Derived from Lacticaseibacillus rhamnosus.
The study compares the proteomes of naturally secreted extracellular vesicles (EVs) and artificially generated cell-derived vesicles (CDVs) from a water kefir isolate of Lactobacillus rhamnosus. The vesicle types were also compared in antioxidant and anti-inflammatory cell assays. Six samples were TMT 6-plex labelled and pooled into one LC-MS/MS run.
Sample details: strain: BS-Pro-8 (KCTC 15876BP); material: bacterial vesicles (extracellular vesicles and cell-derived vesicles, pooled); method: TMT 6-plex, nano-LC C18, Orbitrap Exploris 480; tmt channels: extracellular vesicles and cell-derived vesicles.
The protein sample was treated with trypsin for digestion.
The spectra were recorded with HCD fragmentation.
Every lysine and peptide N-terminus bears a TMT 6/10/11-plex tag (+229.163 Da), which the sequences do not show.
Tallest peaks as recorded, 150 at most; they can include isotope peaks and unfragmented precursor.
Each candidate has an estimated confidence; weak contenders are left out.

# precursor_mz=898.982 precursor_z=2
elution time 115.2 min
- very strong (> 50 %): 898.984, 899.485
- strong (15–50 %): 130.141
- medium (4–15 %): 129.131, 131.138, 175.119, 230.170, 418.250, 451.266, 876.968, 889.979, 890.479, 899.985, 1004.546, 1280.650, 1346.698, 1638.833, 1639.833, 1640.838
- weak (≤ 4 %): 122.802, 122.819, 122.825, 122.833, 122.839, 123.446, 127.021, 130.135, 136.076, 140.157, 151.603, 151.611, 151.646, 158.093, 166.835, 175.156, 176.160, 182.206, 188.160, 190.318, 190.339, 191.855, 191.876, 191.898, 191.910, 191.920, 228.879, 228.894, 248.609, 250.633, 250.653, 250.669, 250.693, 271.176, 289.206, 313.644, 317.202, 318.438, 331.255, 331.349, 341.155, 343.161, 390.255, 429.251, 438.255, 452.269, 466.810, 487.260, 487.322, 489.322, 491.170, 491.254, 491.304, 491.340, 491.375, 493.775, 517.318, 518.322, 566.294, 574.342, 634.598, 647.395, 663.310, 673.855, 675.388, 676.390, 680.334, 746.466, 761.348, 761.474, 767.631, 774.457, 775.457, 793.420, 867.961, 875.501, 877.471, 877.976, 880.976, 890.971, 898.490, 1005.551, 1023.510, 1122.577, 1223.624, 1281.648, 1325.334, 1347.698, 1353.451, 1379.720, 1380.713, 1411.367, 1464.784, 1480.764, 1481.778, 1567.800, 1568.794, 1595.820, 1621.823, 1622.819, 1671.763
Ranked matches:
1. STVGTVTEINDYLR | almost certain
Mods: only the fixed ones | Molecular formula: C75[13C]4H130N19[15N]O27 | Intensity explained: 77% | Cleavages seen: 12 of 13 | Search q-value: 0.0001 | Protein: UvrABC system protein A (uvrA, A0AAX0K4M9) | Organism: Lacticaseibacillus rhamnosus | Measured neutral mass: 1795.949 Da | Order not shown by the fragments: Y12-L13
Peak annotations:
precursor^2: 898.98
precursor^2+i: 899.49
reporter ion: 130.14
reporter ion: 131.14
reporter ion: 129.13
y3: 451.27
cleaved tag: 230.17
precursor^2+2i: 899.99
y1: 175.12
y11: 1280.65
b11: 1346.70
precursor-H2O^2+i: 890.48
precursor-H2O^2: 889.98
b8: 1004.55
b2: 418.25
b3: 517.32
b6: 774.46
b1: 317.20
y6: 793.42
y13: 1480.76
y11+i: 1281.65
y9: 1122.58
y8: 1023.51
b11+i: 1347.70
b5: 675.39
y12: 1379.72
b7: 875.50
y13+i: 1481.78
a3: 489.32
b8+i: 1005.55
b4: 574.34
y5-NH3: 663.31
a2: 390.26
y10: 1223.62
imm Y: 136.08
a1: 289.21
y3+i: 452.27
y2-NH3: 271.18
b6+i: 775.46
b5+i: 676.39
y4: 566.29
b3+i: 518.32
y12+i: 1380.71
a6: 746.47
y1-NH3: 158.09
a5: 647.40
y5: 680.33
int. IND: 343.16
reporter ion: 130.14